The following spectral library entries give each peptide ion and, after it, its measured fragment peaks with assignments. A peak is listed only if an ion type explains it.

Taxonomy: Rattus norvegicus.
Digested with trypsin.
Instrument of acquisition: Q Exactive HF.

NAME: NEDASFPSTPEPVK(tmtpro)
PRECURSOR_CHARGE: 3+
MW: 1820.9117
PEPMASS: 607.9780
n	Peak m/z	I	assignment
1	1158.668	1	y_8
2	956.572	3	y_6-H2O
3	873.536	15	y_5
4	855.526	2	y_5-H2O
5	776.483	4	y_4
6	758.473	6	y_4-H2O
7	664.258	3	b_6
8	647.441	100	y_3
9	646.248	5	b_6-H2O
10	550.388	22	y_2
11	517.188	3	b_5
12	512.235	3	int. PSTPE
13	499.178	4	b_5-H2O
14	451.320	50	y_1
15	430.157	4	b_4
16	413.130	1	b_4-NH3
17	359.120	7	b_3
18	342.094	2	b_3-NH3
19	328.150	2	int. TPE
20	324.155	1	int. PEP
21	310.140	2	int. TPE-H2O
22	305.215	2	whole tag
23	286.139	2	int. PST
24	274.103	2	int. DAS
25	268.129	8	int. PST-H2O
26	256.093	2	int. DAS-H2O
27	244.093	10	b_2
28	227.103	17	int. PE
29	227.066	2	b_2-NH3
30	226.082	4	b_2-H2O
31	216.098	7	a_2
32	209.092	1	int. PE-H2O
33	199.108	16	int. TP
34	197.128	4	int. PV
35	185.092	2	int. PS
36	181.097	1	int. TP-H2O
37	169.133	16	int. PV-CO
38	167.081	5	int. PS-H2O
39	120.081	6	imm. F
Confidence: confident

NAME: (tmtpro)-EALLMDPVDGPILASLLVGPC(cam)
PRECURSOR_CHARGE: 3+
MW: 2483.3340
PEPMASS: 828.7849
n	Peak m/z	I	assignment
1	1555.838	4	b_12
2	1442.752	4	b_11
3	1424.741	3	b_11-H2O
4	1345.699	33	b_10
5	1327.688	2	b_10-H2O
6	1288.679	20	b_9
7	1173.651	23	b_8
8	1155.643	3	b_8-H2O
9	1145.655	3	a_8
10	1074.582	11	b_7
11	977.529	100	b_6
12	862.502	31	b_5
13	731.462	52	b_4
14	703.467	2	a_4
15	618.378	41	b_3
16	590.382	3	a_3
17	579.314	3	int. PVDGPI
18	505.294	12	b_2
19	434.257	8	b_1
20	432.191	7	y_4
21	427.182	5	int. DPVD
22	395.265	3	int. PILA
23	383.192	3	int. DGPI
24	369.177	7	int. PVDG
25	360.159	3	int. LMD
26	333.123	48	y_3
27	324.228	3	int. PIL
28	312.156	13	int. DPV
29	305.214	3	whole tag
30	276.101	62	y_2
31	270.108	3	int. DGP
32	268.166	3	int. GPI
33	254.150	4	int. VGP
34	247.075	4	int. MD
35	211.144	4	int. PI
36	197.128	4	int. PV
37	183.149	14	int. PI-CO
38	179.048	15	y_1
39	169.133	8	int. PV-CO
40	155.081	17	int. GP
Confidence: confident